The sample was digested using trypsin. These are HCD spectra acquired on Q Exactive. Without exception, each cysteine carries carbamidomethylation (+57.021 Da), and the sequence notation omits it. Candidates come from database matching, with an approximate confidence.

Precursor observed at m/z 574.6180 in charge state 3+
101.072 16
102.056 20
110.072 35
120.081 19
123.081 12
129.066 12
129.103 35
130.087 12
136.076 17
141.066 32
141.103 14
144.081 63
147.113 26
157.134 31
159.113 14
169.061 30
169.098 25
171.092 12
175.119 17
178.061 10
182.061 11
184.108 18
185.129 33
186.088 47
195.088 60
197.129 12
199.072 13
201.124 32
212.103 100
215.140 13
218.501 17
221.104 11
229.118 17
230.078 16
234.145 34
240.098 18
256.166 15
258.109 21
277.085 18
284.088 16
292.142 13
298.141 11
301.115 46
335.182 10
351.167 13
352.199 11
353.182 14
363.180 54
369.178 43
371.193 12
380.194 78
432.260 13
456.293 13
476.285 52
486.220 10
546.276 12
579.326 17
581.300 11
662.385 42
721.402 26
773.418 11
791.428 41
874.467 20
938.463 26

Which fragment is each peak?
101.07 [imm Q], 102.06 [imm E], 129.10 [y(1)-H2O], 130.09 [y(1)-NH3], 147.11 [y(1)], 169.06 [b(2)-NH3], 186.09 [b(2)], 234.15 [y(2)], 284.09 [b(3)-NH3], 301.12 [b(3)], 353.18 [internal-LEQ-H2O], 371.19 [internal-LEQ], 476.29 [y(3)], 486.22 [internal-DLEQ], 581.30 [y(9)-H2O++], 662.39 [y(5)], 773.42 [y(6)-H2O], 791.43 [y(6)], 874.47 [y(7)-CH4SO], 938.46 [y(7)]

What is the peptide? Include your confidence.
ANDLEQIM[+15.9949]ESVK[+114.0429]SK
Confidence: 0.99
Lower-ranked matches: n/a

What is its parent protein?
Centrosomal protein of 70 kDa (CEP70, Q8NHQ1), residues 112 to 125.

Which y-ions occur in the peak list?
y1, y2, y3, y5, y6 and y7.